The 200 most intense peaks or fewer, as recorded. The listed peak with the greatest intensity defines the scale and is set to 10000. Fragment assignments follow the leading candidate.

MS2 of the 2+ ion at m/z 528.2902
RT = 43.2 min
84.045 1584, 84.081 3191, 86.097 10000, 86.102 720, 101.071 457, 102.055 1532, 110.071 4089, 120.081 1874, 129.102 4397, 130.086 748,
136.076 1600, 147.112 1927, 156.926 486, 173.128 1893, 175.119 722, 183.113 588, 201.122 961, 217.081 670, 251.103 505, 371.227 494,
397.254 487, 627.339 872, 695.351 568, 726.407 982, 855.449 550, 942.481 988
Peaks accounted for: 147.112 y1, 397.254 y3, 627.339 y5, 726.407 y6, 855.449 y7, 942.481 y8, 201.122 b2, 129.102 y1-H2O, 130.086 y1-NH3, 183.113 b2-H2O, 173.128 a2, 217.081 int(SE), 84.045 immonium E-H2O, 84.081 immonium K-NH3, 86.097 immonium L/I, 102.055 immonium E, 110.071 immonium H
Proposed peptides:
1) LSEVTEHLK - confident, 99%
Chemical formula: C46H78N12O16; Monoisotopic mass: 1054.5659 Da; Precursor mass error: -0.0 ppm; Explained intensity: 83%; Bonds covered: 6 of 8; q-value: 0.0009; Protein: DNA replication licensing factor MCM4 (PBANKA_1415600, A0A509AQA8); Residues: 387-395; Order not shown by the fragments: T5-E6, H7-L8

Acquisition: The proteins were cleaved with trypsin. What were the spectra measured on? Q Exactive Plus.